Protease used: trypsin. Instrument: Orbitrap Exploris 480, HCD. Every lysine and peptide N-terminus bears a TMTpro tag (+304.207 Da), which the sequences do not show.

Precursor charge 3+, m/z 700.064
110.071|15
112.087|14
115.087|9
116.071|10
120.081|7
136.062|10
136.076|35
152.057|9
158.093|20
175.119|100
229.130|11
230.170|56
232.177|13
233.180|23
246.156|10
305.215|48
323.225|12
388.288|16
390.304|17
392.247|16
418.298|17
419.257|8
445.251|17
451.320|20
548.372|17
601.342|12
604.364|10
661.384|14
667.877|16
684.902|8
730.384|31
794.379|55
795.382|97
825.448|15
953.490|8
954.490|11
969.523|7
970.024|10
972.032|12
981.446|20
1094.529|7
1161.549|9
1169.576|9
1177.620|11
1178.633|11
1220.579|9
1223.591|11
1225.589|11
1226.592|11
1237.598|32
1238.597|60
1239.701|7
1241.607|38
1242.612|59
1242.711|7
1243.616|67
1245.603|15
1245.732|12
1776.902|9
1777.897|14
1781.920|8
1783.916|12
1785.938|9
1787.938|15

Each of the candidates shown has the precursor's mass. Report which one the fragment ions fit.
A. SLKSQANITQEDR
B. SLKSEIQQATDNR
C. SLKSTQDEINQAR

(C)
Matched b and y ions per candidate: 3 for A, 3 for B and 7 for C.

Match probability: 0.99
Assigned peaks: 112.09: Imm-R-NH3 | 158.09: y1-NH3 | 175.12: y1 | 229.13: y2-NH3 | 246.16: y2 | 305.22: cleaved tag | 392.25: b1 | 601.34: y5 | 684.90: b7++ | 730.38: y6 | 1161.55: y10